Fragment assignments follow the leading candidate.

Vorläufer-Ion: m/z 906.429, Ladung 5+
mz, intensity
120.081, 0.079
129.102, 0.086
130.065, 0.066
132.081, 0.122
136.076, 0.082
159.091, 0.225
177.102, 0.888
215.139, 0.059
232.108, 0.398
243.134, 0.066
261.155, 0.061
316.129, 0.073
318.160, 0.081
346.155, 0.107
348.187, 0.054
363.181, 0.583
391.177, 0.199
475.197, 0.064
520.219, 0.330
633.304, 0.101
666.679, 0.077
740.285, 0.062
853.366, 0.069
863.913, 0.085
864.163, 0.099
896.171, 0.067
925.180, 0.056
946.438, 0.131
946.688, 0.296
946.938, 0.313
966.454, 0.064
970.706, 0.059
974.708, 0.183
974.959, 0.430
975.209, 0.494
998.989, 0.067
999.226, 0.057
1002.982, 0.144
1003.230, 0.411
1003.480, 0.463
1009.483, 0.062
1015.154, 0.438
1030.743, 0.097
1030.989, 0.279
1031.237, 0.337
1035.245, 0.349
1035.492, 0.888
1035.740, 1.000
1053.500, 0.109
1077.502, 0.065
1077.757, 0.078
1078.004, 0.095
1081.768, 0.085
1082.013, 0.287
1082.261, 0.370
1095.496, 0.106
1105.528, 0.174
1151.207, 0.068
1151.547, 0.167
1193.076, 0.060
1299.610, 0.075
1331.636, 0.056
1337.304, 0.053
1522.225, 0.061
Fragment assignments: 261.155 (y3 +GGK) | 348.187 (y4 +S) | 1193.076 (y21++) | 1522.225 (y27++) | 1015.154 (y27+++) | 1053.500 (y28+++ +D) | 1105.528 (y30+++ +GV) | 1151.207 (y31+++ +H) | 391.177 (b2 +[+57.0215]-FW) | 520.219 (b3 +E) | 633.304 (b4 +I) | 129.102 (y1-H2O) | 177.102 (a1) | 363.181 (a2) | 120.081 (F immonium) | 136.076 (Y immonium) | 159.091 (W immonium) | 1151.547 (y31+++ 13C)
Call: [+57.0215]-FWEIISDEHGVDPNGNYIGESDLQRERINVYYNEASGGK (confidence 0.35)
Observed mass: 4527.109 Da

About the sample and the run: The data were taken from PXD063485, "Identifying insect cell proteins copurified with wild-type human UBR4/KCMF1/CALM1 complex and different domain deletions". Origin (species): Trichoplusia ni. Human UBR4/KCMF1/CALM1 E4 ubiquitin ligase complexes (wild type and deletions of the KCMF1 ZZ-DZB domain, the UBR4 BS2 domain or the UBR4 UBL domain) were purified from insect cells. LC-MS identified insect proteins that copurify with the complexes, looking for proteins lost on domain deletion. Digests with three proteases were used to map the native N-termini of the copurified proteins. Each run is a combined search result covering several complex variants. Experimental condition: strain: High Five cells; material: purified recombinant human UBR4/KCMF1/CALM1 complex with copurified insect proteins; extract: HisTrap affinity and size-exclusion purification. Peptides were produced with trypsin as the protease. Mass spectrometer: Orbitrap Exploris 480. Fragmentation method: HCD.